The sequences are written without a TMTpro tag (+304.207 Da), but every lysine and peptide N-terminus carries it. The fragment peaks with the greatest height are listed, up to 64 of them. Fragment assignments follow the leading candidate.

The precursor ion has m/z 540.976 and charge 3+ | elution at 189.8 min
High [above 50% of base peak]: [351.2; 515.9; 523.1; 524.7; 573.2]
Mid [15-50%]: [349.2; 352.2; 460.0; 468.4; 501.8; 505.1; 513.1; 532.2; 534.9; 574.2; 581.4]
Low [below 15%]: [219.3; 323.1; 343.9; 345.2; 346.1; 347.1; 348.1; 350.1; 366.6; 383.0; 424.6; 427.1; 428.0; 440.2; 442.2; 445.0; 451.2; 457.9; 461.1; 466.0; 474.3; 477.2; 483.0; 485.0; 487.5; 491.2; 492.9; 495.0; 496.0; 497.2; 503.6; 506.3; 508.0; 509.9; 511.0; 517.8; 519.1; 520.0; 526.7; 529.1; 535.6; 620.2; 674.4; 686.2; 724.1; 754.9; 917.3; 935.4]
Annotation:
  345.2 y3
  460.0 y4
  573.2 y5
  686.2 y6
  505.1 b2
  620.2 b3
  935.4 b6
  468.4 b6 2+
  524.7 b7 2+
  581.4 b8 2+
  674.4 b10 2+
  724.1 b11 2+
  515.9 b7-H2O 2+
  477.2 a2
  534.9 parent-H2O 3+
  461.1 y4 13C
  574.2 y5 13C
Potential peptides:
  SLDLDSIIDAVR, fairly high, 90%
Molecular formula: C64[13C]7H122N16[15N]2O24 | Calculated mass: 1619.9055 Da | Intensity explained: 40% | Backbone bonds with an ion: 8 of 11 | Neutral mass: 1619.906 Da | Residues whose order the peaks leave open: S1-L2, L4-S6

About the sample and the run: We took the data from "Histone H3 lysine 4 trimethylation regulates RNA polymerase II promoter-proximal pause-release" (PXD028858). The sample analysed here came from Mus musculus. Proteolytic enzyme: trypsin. Acquired on Orbitrap Fusion Lumos with CID. Fragment masses are of low resolution, good to about 0.5 m/z.